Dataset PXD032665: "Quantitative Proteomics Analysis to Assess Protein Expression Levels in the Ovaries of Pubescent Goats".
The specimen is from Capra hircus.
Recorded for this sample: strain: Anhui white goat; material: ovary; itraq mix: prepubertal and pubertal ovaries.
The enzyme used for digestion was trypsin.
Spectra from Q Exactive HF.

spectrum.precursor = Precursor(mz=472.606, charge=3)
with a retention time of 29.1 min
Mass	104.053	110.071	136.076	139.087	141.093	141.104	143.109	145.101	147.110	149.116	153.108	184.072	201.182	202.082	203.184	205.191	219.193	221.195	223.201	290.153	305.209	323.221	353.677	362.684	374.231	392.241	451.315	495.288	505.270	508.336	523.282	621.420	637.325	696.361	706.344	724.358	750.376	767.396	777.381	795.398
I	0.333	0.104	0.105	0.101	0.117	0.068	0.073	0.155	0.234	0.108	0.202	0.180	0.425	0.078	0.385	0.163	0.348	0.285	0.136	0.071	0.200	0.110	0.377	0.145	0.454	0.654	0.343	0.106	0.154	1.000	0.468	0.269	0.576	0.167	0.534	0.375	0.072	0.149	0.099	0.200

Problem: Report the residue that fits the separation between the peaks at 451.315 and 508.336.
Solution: Here the gap is 57.021, a match for glycine (G) with its residue mass of 57.021.

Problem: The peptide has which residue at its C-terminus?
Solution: Lysine, i.e. K.

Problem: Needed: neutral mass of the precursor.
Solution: Applying (m/z − 1.00728) × 3 yields 1414.796 Da.

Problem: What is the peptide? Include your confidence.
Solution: (+304.21)-SMNSALGK(+304.21)
Estimated confidence: firm, 99%

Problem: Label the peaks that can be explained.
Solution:
- y(1), 451.315
- y(2), 508.336
- y(3), 621.420
- b(1), 392.241
- b(2), 523.282
- b(3), 637.325
- b(4), 724.358
- b(5), 795.398
- b(2)-H2O, 505.270
- b(4)-H2O, 706.344
- b(5)-H2O, 777.381
- a(2), 495.288
- a(4), 696.361
- a(5), 767.396
- int NS-H2O, 184.072
- int NS, 202.082
- Imm-M, 104.053
- whole tag, 305.209

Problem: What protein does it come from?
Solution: Aminoacyl tRNA synthase complex-interacting multifunctional protein 2 (A0A8C2R343), residues 258 to 265; number of other genes with the same peptide: 1.

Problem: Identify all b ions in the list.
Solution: b1, b2, b3, b4 and b5.